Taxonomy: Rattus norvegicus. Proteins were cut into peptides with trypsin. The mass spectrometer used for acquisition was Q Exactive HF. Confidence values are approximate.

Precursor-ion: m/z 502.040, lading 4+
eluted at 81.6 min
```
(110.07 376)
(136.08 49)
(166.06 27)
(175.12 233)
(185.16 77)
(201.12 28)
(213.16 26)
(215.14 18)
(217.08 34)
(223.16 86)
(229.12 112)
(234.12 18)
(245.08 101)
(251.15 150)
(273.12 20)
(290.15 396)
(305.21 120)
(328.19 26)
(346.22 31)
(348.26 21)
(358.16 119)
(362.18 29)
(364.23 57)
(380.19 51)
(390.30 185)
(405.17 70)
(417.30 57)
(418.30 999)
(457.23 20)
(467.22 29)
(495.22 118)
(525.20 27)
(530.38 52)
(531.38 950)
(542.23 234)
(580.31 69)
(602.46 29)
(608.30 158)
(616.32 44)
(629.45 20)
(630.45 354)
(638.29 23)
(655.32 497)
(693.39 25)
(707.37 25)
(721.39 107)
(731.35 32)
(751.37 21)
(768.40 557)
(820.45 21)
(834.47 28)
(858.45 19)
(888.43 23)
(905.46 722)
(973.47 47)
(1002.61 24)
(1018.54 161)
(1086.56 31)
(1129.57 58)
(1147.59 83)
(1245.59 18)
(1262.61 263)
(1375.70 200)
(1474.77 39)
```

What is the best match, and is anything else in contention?
* [TMTpro]-LIVLDEIHLLHDDR (secure)

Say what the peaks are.
| m/z | ion |
|---|---|
| 175.12 | y1 |
| 290.15 | y2 |
| 405.17 | y3 |
| 542.23 | y4 |
| 655.32 | y5 |
| 768.40 | y6 |
| 905.46 | y7 |
| 1018.54 | y8 |
| 1147.59 | y9 |
| 1262.61 | y10 |
| 1375.70 | y11 |
| 1474.77 | y12 |
| 418.30 | b1 |
| 531.38 | b2 |
| 630.45 | b3 |
| 273.12 | y2-NH3 |
| 525.20 | y4-NH3 |
| 638.29 | y5-NH3 |
| 751.37 | y6-NH3 |
| 888.43 | y7-NH3 |
| 1129.57 | y9-H2O |
| 1245.59 | y10-NH3 |
| 390.30 | a1 |
| 602.46 | a3 |
| 185.16 | int(IV-CO) |
| 201.12 | int(LD-CO) |
| 213.16 | int(IV) |
| 217.08 | int(DE-CO) |
| 223.16 | int(IH-CO) |
| 229.12 | int(LD) |
| 245.08 | int(DE) |
| 251.15 | int(IH) |
| 328.19 | int(VLD) |
| 358.16 | int(LDE) |
| 362.18 | int(EIH-H2O) |
| 364.23 | int(IHL) |
| 380.19 | int(EIH) |
| 457.23 | int(VLDE) |
| 495.22 | int(DEIH) |
| 110.07 | imm H |
| 305.21 | whole tag |